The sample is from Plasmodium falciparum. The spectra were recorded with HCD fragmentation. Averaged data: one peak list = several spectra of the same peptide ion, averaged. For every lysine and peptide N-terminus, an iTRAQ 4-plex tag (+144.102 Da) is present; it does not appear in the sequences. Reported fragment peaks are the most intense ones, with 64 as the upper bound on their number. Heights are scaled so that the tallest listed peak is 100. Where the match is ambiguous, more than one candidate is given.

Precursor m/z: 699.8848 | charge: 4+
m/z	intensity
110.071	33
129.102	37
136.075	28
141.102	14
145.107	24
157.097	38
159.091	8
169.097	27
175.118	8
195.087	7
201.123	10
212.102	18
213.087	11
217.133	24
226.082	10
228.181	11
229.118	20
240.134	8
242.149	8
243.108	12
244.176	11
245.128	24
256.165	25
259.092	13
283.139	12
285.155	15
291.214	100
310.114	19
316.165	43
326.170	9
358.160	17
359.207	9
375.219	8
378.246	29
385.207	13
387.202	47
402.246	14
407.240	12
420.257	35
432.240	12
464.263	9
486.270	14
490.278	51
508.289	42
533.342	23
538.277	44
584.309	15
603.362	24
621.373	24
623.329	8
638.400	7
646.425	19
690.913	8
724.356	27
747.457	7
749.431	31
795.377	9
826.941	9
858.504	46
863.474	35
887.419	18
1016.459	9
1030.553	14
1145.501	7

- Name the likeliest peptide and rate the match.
  VYTIQNPALPFAAVHGDPDIIEK
Probability correct: 99%

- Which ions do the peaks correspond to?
  * 291.214 = y1
* 420.257 = y2
* 533.342 = y3
* 646.425 = y4
* 858.504 = y6
* 1030.553 = y8
* 584.309 = y9++
* 826.941 = y14++
* 244.176 = b1
* 407.240 = b2
* 508.289 = b3
* 621.373 = b4
* 749.431 = b5
* 863.474 = b6
* 402.246 = y2-H2O
* 490.278 = b3-H2O
* 603.362 = b4-H2O
* 141.102 = internal-PA-CO
* 169.097 = internal-PA
* 195.087 = internal-HG
* 201.123 = internal-DI-CO
* 212.102 = internal-NP
* 213.087 = internal-DP
* 217.133 = internal-PF-CO
* 229.118 = internal-DI
* 242.149 = internal-IQ
* 243.108 = internal-QN
* 245.128 = internal-PF
* 283.139 = internal-NPA
* 310.114 = internal-HGD
* 316.165 = internal-PFA
* 326.170 = internal-PDI
* 387.202 = internal-PFAA
* 486.270 = internal-PFAAV
* 623.329 = internal-PFAAVH
* 110.071 = H immonium
* 136.075 = Y immonium
* 145.107 = whole tag

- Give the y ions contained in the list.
  y1, y2, y3, y4, y6, y8, y9 and y14.

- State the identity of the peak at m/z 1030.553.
  For m/z 1030.553, the assignment is y8: the last 8 residues (GDPDIIEK), charge 1+.